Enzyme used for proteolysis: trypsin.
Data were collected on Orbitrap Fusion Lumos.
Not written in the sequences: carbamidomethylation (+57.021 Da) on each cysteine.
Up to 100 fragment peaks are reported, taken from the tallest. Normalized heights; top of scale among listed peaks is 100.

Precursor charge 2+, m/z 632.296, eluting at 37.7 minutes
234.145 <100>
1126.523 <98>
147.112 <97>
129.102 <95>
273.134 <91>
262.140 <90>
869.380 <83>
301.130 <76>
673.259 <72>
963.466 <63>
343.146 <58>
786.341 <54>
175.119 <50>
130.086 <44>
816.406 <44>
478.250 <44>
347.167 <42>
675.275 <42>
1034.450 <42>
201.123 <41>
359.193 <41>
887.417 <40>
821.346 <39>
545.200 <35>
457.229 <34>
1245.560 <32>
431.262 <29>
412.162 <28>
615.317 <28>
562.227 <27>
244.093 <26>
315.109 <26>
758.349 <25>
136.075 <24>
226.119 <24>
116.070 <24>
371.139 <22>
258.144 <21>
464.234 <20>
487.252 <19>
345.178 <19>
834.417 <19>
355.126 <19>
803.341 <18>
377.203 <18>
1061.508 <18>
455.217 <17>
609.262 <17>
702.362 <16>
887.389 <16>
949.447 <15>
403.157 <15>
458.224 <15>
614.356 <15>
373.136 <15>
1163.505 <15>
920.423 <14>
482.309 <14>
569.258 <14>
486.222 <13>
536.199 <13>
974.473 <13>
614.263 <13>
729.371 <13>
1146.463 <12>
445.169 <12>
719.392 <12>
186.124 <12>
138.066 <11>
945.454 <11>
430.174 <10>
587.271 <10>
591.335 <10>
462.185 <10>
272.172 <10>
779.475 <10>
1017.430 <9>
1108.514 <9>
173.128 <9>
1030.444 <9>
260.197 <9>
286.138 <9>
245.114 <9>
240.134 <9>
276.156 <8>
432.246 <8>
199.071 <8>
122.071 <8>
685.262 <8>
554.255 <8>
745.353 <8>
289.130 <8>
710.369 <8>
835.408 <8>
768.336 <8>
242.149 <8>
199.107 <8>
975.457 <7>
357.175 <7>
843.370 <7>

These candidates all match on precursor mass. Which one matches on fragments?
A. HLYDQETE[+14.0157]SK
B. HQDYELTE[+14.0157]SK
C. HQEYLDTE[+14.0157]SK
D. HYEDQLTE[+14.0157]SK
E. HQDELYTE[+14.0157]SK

Choice D, HYEDQLTE[+14.0157]SK. Matching b and y ions: 8 for A, 10 for B, 8 for C, 16 for D and 8 for E.

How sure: probable, 90%
Fragment assignments:
147.112  y(1)
234.145  y(2)
377.203  y(3)
478.250  y(4)
591.335  y(5)
719.392  y(6)
834.417  y(7)
963.466  y(8)
1126.523  y(9)
301.130  b(2)
430.174  b(3)
545.200  b(4)
673.259  b(5)
786.341  b(6)
887.389  b(7)
1030.444  b(8)
129.102  y(1)-H2O
130.086  y(1)-NH3
359.193  y(3)-H2O
702.362  y(6)-NH3
816.406  y(7)-H2O
945.454  y(8)-H2O
1108.514  y(9)-H2O
412.162  b(3)-H2O
768.336  b(6)-H2O
869.380  b(7)-H2O
273.134  a(2)
758.349  a(6)
242.149  int QL
244.093  int DQ
245.114  int TE[+14.0157]
355.126  int EDQ-H2O
357.175  int DQL
373.136  int EDQ
458.224  int DQLT
486.222  int EDQL
536.199  int YEDQ
136.075  immonium Y